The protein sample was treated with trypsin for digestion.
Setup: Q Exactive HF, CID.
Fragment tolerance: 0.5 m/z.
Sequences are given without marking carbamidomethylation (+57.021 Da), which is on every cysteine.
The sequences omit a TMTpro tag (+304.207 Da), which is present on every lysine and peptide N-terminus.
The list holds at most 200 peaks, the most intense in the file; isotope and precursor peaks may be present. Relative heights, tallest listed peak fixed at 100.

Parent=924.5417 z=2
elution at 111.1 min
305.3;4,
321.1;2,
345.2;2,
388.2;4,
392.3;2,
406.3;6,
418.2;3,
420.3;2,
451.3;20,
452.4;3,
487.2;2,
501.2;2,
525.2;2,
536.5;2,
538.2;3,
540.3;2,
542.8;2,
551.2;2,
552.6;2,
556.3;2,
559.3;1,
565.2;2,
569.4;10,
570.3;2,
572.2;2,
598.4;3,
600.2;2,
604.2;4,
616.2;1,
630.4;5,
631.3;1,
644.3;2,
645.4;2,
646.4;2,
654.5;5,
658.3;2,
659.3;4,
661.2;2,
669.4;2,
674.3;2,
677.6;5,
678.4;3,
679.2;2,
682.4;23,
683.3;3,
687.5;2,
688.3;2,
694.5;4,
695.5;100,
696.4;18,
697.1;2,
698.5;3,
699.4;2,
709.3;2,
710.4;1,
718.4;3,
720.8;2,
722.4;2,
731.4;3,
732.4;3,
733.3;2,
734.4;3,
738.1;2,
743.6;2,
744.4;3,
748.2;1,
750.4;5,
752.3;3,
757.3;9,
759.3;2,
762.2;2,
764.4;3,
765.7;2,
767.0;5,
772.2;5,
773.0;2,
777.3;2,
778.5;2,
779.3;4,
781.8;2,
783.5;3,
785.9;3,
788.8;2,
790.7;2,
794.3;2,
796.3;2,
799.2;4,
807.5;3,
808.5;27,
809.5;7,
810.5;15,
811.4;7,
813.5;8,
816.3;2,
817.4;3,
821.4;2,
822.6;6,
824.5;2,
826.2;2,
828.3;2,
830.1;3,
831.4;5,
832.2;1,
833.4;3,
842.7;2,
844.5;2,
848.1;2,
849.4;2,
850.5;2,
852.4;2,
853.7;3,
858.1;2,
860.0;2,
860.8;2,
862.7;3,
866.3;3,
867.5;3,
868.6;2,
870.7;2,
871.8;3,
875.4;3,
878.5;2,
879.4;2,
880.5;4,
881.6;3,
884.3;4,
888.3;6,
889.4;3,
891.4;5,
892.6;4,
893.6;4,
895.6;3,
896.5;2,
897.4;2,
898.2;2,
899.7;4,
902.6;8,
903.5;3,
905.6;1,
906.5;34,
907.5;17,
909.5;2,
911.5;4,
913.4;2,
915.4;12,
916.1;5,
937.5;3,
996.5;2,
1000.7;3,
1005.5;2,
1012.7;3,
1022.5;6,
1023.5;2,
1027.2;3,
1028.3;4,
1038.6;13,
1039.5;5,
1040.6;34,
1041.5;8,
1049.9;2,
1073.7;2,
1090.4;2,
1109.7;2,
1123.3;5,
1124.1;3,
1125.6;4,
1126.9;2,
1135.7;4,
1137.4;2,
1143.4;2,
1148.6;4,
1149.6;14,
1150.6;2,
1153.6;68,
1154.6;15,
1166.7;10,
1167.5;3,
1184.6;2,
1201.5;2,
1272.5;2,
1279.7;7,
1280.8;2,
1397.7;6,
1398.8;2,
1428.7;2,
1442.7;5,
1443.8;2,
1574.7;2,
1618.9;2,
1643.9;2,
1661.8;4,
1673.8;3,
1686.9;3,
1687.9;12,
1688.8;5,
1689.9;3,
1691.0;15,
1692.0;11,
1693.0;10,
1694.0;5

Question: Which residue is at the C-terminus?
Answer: Lysine, symbol K.

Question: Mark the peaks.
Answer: 451.3 -> y1 | 598.4 -> y2 | 695.5 -> y3 | 808.5 -> y4 | 937.5 -> y5 | 1038.6 -> y6 | 1166.7 -> y7 | 1279.7 -> y8 | 406.3 -> b1 | 569.4 -> b2 | 682.4 -> b3 | 810.5 -> b4 | 911.5 -> b5 | 1040.6 -> b6 | 1153.6 -> b7 | 1397.7 -> b9 | 1149.6 -> y7-NH3 | 1022.5 -> b6-H2O | 654.5 -> a3 | 915.4 -> prec-H2O^2 | 452.4 -> y1 13C | 570.3 -> b2 13C | 683.3 -> b3 13C | 696.4 -> y3 13C | 809.5 -> y4 13C | 811.4 -> b4 13C | 1039.5 -> y6 13C | 1041.5 -> b6 13C | 1150.6 -> y7-NH3 13C | 1154.6 -> b7 13C | 1167.5 -> y7 13C | 1280.8 -> y8 13C | 1398.8 -> b9 13C

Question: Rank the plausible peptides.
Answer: TYIQTELPFK (0.99)